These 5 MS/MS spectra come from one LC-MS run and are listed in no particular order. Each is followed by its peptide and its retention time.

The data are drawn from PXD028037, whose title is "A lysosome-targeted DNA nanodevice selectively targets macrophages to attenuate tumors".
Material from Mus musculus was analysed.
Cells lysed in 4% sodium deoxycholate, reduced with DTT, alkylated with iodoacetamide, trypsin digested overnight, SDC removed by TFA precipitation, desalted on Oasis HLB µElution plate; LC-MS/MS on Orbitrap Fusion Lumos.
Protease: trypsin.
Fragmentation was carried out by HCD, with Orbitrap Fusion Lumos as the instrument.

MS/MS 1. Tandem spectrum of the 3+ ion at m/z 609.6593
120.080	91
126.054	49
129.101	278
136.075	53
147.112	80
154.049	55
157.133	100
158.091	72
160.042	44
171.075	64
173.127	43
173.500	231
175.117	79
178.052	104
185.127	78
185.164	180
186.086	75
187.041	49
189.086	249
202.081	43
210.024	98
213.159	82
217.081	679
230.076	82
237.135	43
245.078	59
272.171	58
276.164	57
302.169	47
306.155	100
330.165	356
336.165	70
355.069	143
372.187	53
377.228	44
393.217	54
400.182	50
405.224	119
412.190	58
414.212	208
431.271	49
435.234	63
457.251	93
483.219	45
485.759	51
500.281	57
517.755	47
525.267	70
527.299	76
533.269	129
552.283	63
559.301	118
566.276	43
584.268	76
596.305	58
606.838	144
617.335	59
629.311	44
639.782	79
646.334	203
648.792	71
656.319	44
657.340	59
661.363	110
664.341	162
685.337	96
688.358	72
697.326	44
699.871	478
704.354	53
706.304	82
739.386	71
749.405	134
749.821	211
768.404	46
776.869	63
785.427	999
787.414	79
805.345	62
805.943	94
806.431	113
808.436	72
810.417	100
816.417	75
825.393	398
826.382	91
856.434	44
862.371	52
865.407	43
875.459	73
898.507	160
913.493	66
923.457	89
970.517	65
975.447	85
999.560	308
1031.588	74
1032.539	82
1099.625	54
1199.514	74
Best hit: SELVAN[+0.9840]NVTLPAGEQRK
Reliability: 90%
Close rivals: SELVANN[+0.9840]VTLPAGEQRK (5%)
These differ only in where the modification sits.
Annotated peaks, assuming the first:
y7	785.427
b2	217.081
y13(2+)	699.871
b3	330.165
y9	999.560
y1-H2O	129.101
a2	189.086
y12(2+)	664.341
y8	898.507
y11(2+)	606.838
y14(2+)	749.405
y15(2+)	805.943
y1	147.112
y5	617.335
b5	500.281
y7(2+)	393.217
internal VAN[+0.9840]N	400.182
y3	431.271
a3	302.169
y7-NH3	768.404
internal PAGEQ	483.219
Recorded at 77.3 min

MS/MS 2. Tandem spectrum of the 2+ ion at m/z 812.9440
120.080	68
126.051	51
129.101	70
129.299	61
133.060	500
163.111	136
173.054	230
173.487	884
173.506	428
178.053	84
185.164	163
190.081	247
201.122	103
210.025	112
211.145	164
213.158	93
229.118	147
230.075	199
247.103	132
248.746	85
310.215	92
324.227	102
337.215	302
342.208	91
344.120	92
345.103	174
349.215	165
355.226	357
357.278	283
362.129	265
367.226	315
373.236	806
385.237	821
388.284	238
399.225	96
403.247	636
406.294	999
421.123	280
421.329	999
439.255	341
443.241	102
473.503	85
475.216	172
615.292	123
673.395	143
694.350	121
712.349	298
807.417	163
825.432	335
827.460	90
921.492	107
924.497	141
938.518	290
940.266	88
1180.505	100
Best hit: LVPLLDTGDIIIDGGN
Reliability: 99%
Close rivals: none found
Annotated peaks:
y1	133.060
y4	362.129
y2	190.081
y2-NH3	173.054
y3-NH3	230.075
y4-NH3	345.103
y5	475.216
a2	185.164
b9	924.497
y3	247.103
b2	213.158
b3	310.215
y4-H2O	344.120
Recorded at 177.2 min

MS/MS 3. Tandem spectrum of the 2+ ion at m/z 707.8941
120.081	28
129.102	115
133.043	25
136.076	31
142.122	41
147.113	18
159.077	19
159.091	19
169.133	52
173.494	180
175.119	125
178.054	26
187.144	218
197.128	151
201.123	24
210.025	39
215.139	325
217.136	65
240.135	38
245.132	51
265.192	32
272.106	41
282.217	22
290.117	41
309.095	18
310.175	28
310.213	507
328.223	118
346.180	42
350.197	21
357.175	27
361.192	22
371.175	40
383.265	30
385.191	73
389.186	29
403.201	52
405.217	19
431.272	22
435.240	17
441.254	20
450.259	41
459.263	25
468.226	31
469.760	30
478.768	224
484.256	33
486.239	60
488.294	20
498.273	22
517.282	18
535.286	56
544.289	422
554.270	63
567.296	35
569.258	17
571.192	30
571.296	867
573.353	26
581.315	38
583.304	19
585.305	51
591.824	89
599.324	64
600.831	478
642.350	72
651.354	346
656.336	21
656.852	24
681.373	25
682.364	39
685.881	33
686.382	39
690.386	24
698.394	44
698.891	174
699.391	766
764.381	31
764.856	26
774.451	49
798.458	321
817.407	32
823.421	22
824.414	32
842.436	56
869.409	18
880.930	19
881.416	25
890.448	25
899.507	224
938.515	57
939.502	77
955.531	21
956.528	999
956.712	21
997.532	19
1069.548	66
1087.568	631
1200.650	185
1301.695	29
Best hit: ITIMGTVKPNANR
Reliability: 99%
Close rivals: none found
Annotated peaks:
y9	956.528
y5	571.296
y6	699.391
y10	1087.568
b3-H2O	310.213
y11(2+)	600.831
y10(2+)	544.289
y12(2+)	651.354
b2	215.139
y7	798.458
y9(2+)	478.768
y8	899.507
a2	187.144
y11	1200.650
parent-H2O(2+)	698.891
b2-H2O	197.128
y1	175.119
b3	328.223
y11-H2O(2+)	591.824
y9-NH3	939.502
y12-H2O(2+)	642.350
y10-H2O	1069.548
internal IM-CO	217.136
b6-H2O	599.324
y5-NH3	554.270
y9-H2O	938.515
y10-H2O(2+)	535.286
internal TIMG	403.201
internal IM	245.132
b7-H2O	698.394
internal TIM	346.180
y8(2+)	450.259
internal MGT	290.117
internal MGT-H2O	272.106
y6-NH3	682.364
y9-H2O(2+)	469.760
y12	1301.695
internal MGTV	389.186
b4	459.263
internal TV	201.123
b5-H2O	498.273
a4	431.272
y6(2+)	350.197
b4-H2O	441.254
internal GT	159.077
Recorded at 110.9 min

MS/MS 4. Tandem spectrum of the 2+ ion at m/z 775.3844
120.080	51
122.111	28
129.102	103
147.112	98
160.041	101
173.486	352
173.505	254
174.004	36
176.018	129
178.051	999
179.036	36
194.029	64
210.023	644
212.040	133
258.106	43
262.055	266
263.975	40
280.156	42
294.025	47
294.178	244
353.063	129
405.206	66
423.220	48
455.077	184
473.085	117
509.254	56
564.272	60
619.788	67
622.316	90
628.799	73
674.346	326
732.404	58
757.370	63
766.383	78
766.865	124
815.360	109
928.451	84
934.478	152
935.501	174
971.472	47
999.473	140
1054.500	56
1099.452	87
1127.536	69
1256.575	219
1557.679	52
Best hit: SN[+0.9840]AQRQEIAQEFK
Reliability: 98%
Close rivals: none found
Annotated peaks:
y11(2+)	674.346
y2	294.178
b11	1256.575
b9	999.473
parent-NH3(2+)	766.865
b7	815.360
y1-H2O	129.102
y1	147.112
y5	622.316
b8	928.451
parent-H2O(2+)	766.383
b11(2+)	628.799
b10	1127.536
b11-H2O(2+)	619.788
y3-H2O	405.206
b10(2+)	564.272
F immonium	120.080
y3	423.220
Recorded at 59.4 min

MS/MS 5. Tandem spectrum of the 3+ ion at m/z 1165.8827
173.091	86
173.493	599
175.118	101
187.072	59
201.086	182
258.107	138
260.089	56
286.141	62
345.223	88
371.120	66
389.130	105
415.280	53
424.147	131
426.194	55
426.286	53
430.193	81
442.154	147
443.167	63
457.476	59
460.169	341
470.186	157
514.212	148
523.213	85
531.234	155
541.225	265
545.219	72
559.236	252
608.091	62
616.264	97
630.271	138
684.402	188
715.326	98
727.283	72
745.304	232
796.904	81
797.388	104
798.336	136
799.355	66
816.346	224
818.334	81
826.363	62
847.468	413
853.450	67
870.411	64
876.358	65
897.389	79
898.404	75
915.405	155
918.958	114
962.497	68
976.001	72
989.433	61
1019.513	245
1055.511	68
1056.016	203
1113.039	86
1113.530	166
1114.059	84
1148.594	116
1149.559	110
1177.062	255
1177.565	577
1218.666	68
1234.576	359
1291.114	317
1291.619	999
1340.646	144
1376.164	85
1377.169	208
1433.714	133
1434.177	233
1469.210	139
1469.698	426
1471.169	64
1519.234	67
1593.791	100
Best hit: AEGSDVAN[+0.9840]AVLDGADC[+57.0215]IMLSGETAKGDYPLEAVR
Reliability: 99%
Close rivals: none found
Annotated peaks:
y22(2+) 13C	1177.565
y7	847.468
y23(2+)	1234.576
b5	460.169
y24(2+)	1291.114
b6-H2O	541.225
y22(2+)	1177.062
b6	559.236
y9	1019.513
b8	745.304
b9	816.346
y6	684.402
b2	201.086
b10	915.405
b5-H2O	442.154
y25(2+)	1340.646
y28(2+)	1469.210
b7	630.271
b3	258.107
b9-H2O	798.336
y17(2+)	918.958
internal EGSD	389.130
y1	175.118
y3	345.223
a2	173.091
y20(2+)	1113.039
y26(2+)	1376.164
y15(2+)	796.904
b10-H2O	897.389
b8-H2O	727.283
y11	1218.666
y19(2+)	1055.511
y8	962.497
y16(2+)	853.450
internal DVA	286.141
internal EG	187.072
internal GSD	260.089
Recorded at 170.7 min